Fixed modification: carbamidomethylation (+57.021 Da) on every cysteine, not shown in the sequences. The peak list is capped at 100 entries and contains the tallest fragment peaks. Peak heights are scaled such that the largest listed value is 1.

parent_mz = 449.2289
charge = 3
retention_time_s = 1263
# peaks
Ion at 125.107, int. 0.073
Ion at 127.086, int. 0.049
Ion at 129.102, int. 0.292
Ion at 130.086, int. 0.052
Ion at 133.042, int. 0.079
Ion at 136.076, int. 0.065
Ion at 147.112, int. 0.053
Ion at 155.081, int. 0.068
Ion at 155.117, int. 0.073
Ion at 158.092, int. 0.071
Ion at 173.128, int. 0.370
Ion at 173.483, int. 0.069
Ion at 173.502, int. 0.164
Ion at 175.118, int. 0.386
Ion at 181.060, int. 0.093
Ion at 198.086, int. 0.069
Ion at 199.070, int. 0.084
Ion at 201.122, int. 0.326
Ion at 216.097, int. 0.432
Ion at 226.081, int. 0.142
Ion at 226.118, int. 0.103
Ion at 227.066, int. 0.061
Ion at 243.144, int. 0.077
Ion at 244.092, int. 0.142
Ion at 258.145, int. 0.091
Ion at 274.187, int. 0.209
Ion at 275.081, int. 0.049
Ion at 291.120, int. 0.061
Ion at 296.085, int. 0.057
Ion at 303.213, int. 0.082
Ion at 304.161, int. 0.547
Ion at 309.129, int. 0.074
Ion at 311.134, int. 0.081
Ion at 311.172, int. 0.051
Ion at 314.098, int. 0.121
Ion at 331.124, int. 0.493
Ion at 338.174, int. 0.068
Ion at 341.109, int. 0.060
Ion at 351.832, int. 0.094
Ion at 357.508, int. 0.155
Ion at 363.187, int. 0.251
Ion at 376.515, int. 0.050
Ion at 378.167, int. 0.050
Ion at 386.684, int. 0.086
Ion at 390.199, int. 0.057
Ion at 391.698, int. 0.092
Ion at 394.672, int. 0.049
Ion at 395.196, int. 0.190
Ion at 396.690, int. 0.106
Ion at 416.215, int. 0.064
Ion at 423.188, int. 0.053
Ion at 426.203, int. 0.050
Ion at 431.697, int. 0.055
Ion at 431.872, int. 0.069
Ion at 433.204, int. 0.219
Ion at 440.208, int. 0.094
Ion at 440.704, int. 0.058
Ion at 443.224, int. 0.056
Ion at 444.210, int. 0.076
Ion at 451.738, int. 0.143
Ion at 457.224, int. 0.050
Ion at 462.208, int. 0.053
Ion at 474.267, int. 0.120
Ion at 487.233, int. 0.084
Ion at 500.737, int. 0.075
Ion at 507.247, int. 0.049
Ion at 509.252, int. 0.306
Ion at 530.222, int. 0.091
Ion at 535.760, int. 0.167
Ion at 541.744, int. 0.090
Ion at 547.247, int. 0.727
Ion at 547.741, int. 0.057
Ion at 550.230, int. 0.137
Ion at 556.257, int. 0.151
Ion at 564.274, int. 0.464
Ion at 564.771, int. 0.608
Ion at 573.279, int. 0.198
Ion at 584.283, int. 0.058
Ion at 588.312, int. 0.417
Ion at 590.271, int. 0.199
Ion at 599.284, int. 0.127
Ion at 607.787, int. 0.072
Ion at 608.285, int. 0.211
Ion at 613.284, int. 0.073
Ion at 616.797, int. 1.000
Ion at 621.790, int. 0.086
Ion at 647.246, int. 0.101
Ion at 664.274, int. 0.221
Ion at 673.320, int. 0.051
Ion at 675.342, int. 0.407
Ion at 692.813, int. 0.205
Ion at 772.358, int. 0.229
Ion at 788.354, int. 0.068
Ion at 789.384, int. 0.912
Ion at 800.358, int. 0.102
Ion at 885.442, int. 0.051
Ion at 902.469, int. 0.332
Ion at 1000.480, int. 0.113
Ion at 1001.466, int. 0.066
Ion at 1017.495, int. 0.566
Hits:
* LSQDINKNEER, confident, 99%
Mods: none | Calculated monoisotopic mass: 1344.6634 Da | Error: +1.1 ppm | Intensity explained: 61% | Bonds covered: 10 of 10 | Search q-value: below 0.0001 | Neutral mass: 1344.665 Da | Order not fixed by the main ion series: none
Assigned peaks:
mz,ion
616.797,y(10)^2+
789.384,y(6)
547.247,y(4)
564.771,y(9)-17^2+
1017.495,y(8)
304.161,y(2)
331.124,internal SQD
564.274,y(9)-18^2+
216.097,internal SQ
675.342,y(5)
175.118,y(1)
173.128,a(2)
902.469,y(7)
201.122,b(2)
509.252,y(8)^2+
772.358,y(6)-17
433.204,y(3)
608.285,y(10)-17^2+
573.279,y(9)^2+
395.196,y(6)^2+
451.738,y(7)^2+
244.092,internal QD
530.222,y(4)-17
386.684,y(6)-17^2+
243.144,internal NK
444.210,b(4)
500.737,y(8)-17^2+
607.787,y(10)-18^2+
158.092,y(1)-17
198.086,internal SQ-18
338.174,y(5)^2+
416.215,a(4)
443.224,prec-18^3+
311.172,b(3)-18
885.442,y(7)-17

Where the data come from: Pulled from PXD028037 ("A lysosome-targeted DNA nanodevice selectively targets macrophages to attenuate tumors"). Biological source: Mus musculus. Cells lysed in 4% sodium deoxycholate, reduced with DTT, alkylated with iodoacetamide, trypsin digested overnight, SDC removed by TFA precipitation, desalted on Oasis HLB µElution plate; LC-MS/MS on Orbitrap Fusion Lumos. The proteins were cleaved with trypsin. Mass spectrometer Orbitrap Fusion Lumos, fragmentation HCD.